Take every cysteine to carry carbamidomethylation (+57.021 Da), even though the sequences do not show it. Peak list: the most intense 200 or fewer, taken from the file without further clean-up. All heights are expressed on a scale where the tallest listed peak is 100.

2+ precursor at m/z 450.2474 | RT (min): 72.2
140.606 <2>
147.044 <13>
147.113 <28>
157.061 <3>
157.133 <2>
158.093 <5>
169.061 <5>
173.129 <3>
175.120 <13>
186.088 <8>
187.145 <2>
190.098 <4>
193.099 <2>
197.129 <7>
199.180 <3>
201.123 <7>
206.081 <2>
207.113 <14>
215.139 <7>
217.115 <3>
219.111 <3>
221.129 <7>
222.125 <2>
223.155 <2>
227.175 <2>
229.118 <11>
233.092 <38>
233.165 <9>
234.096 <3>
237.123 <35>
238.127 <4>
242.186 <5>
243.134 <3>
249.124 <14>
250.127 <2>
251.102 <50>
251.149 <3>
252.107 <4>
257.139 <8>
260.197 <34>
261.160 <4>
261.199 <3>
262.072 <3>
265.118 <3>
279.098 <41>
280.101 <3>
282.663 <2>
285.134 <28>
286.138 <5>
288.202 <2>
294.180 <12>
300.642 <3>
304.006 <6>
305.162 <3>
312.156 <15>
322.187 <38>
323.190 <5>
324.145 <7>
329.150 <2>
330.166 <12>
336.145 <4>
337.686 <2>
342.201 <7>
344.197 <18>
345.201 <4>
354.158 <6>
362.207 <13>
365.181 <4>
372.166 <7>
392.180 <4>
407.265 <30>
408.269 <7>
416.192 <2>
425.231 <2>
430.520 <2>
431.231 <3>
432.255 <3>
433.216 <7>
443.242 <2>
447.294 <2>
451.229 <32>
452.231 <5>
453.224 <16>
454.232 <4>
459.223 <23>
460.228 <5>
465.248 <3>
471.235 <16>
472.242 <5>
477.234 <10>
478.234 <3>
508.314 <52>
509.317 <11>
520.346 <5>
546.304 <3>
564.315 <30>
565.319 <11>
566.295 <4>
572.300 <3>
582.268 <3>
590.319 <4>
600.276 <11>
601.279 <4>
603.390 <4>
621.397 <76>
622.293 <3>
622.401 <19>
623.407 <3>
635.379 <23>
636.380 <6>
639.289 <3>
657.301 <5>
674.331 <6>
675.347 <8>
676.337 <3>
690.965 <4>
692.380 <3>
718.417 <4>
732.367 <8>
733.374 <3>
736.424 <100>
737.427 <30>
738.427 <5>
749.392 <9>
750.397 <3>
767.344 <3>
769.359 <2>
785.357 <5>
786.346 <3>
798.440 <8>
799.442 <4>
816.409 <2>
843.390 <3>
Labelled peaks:
* 147.11 = y1+ +K
* 260.20 = y2+ +L
* 407.27 = y3+ +F
* 508.31 = y4+ +T
* 621.40 = y5+ +I
* 736.42 = y6+ +D
* 279.10 = b2+ +YD
* 392.18 = b3+ +I
* 242.19 = y2-H2O+
* 603.39 = y5-H2O+
* 718.42 = y6-H2O+
* 622.29 = b5-H2O+
* 251.10 = a2+
* 312.16 = int(DIT-H2O)
* 330.17 = int(DIT)
* 344.20 = int(ITF-H2O)
* 362.21 = int(ITF)
* 477.23 = int(DITF)
* 252.11 = a2+ 13C
* 261.20 = y2+ 13C
* 280.10 = b2+ 13C
* 345.20 = int(ITF-H2O) 13C
* 408.27 = y3+ 13C
* 478.23 = int(DITF) 13C
* 509.32 = y4+ 13C
* 622.40 = y5+ 13C
* 623.41 = y5+ 13C2
* 737.43 = y6+ 13C
* 738.43 = y6+ 13C2
Best match: YDITFLK
Estimated confidence: 0.99
Mods: none
Precursor mass error: +0.3 ppm
Intensity explained: 45%
Bonds covered: 6 of 6
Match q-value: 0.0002
Organism: Bos taurus
Probably mixed in: HFSVEGQLEFR/3 at m/z 450.23, with y1+ 175.12, b2+ 285.13, y2+ 322.19, b3+ 372.17, y3+ 451.23, b4+ 471.24, y4+ 564.32, b5+ 600.28, b6+ 657.30, y6+ 749.39, b7+ 785.36

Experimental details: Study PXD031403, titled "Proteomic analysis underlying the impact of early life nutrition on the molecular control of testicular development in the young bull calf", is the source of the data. Organism: Bos taurus. Conditions of this sample: material: testes parenchyma. Enzyme used for proteolysis: trypsin. Note that the data were acquired on Q Exactive with HCD fragmentation.